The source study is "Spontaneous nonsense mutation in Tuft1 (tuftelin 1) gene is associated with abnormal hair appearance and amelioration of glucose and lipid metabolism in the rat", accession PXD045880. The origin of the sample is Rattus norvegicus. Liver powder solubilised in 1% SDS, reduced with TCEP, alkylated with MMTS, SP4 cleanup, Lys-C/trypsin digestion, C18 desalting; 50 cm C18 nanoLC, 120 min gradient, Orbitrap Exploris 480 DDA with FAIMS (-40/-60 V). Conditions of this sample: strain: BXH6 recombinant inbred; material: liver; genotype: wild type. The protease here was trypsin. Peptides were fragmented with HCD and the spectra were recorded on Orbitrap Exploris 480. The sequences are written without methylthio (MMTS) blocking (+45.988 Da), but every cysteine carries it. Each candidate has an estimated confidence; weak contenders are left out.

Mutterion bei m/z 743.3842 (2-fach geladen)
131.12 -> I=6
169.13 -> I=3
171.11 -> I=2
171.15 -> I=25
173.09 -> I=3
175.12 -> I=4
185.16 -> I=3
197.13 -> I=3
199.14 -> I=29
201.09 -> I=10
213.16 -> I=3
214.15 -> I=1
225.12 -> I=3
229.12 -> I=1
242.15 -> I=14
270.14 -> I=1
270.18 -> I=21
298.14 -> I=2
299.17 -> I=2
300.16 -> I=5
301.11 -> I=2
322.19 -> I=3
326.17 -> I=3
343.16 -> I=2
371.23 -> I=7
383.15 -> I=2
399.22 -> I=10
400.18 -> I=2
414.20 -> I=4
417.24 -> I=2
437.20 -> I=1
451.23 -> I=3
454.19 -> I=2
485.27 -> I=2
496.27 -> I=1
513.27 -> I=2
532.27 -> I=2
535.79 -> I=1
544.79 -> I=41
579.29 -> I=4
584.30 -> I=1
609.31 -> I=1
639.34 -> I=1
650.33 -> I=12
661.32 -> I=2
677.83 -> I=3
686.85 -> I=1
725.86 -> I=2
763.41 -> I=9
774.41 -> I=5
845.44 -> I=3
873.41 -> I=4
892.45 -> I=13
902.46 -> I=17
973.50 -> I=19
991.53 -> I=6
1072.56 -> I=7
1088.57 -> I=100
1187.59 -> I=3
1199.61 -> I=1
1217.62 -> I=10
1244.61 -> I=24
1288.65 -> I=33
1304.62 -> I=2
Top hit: LQGDVAGALEDLER [99%]
Mods: none; Elemental formula: C62H104N18O24; Calculated mass: 1484.7471 Da; Precursor mass error: +4.5 ppm; Backbone bonds with an ion: 11 of 13; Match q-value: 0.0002; Protein match: Tetratricopeptide repeat protein 36 (Ttc36, Q66H45); Organism: Rattus norvegicus
What each peak is:
  175.12 y1
  214.15 a2
  225.12 b2-NH3
  242.15 b2
  299.17 b3
  301.11 int QGD
  343.16 int GDVA
  400.18 int QGDV
  414.20 b4
  417.24 y3
  485.27 a5
  513.27 b5
  532.27 y4
  584.30 b6
  661.32 y5
  677.83 y13-H2O^2+
  774.41 y6
  845.44 y7
  902.46 y8
  973.50 y9
  1072.56 y10
  1187.59 y11
  1244.61 y12